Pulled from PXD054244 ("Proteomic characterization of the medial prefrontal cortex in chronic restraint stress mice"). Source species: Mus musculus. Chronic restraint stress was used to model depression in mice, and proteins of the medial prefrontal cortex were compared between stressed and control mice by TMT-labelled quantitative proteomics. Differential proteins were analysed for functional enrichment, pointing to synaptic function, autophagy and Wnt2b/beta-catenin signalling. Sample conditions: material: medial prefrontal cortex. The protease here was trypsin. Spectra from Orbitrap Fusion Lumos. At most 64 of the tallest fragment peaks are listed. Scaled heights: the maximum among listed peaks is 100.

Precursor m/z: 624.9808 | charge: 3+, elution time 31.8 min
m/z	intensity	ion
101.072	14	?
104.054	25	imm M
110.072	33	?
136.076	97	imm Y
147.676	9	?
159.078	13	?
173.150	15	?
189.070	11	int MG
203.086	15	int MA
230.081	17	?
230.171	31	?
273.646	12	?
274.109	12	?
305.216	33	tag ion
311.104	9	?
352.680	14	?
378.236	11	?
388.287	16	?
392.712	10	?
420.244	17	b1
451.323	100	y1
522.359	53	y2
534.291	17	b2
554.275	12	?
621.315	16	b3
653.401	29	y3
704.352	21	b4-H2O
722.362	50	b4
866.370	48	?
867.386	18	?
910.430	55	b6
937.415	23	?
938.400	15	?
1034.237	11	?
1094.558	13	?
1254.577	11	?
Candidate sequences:
  [TMTpro]-DNSTMGYM[Oxidation]MAK[TMTpro] [0.95]
Elemental formula: C66[13C]14H131N15[15N]4O25S3
Monoisotopic mass: 1871.9077 Da
Precursor error: +6.9 ppm
Matched intensity: 59%
Backbone bonds with an ion: 8 of 10
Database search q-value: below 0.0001
Protein: Heat shock protein HSP 90-beta (Hsp90ab1, P11499)
Protein positions: 613-623